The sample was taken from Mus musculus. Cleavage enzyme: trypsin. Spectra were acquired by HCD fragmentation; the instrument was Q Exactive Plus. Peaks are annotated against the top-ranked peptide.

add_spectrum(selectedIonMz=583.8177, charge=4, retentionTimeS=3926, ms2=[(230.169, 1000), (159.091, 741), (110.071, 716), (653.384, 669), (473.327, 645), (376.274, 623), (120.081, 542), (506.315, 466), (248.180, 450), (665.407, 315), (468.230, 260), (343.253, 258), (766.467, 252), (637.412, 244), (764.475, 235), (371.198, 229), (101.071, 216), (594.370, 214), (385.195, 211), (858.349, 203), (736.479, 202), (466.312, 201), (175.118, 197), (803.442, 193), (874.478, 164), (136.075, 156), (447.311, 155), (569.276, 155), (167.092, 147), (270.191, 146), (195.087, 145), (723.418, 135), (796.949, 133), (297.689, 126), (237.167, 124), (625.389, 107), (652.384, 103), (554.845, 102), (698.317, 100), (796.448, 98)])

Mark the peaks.
101.071 [Q immonium] | 110.071 [H immonium] | 159.091 [W immonium] | 167.092 [internal-GH-CO] | 175.118 [b3-H2O++] | 195.087 [internal-GH] | 230.169 [intact tag] | 237.167 [y2++] | 270.191 [b2] | 297.689 [b5++] | 376.274 [y1] | 466.312 [b4] | 473.327 [y2] | 594.370 [b5] | 637.412 [a6] | 665.407 [b6] | 736.479 [a7] | 764.475 [b7] | 803.442 [y5] | 874.478 [y6]

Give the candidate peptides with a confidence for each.
RIPVQAVWAGWGHASENPK[TMT6plex]
Confidence: 99%
Runners-up: none

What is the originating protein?
Acetyl-CoA carboxylase 1 (Acaca, Q5SWU9), residues 198 to 216 (other genes whose proteins hold it: 1).

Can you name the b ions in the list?
b2, b4, b5, b6 and b7.

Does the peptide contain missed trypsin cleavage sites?
No cut occurred after R1, so the count is 1.

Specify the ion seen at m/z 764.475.
The peak at m/z 764.475 is assigned to b7, which represents the first 7 residues (RIPVQAV), charge 1+.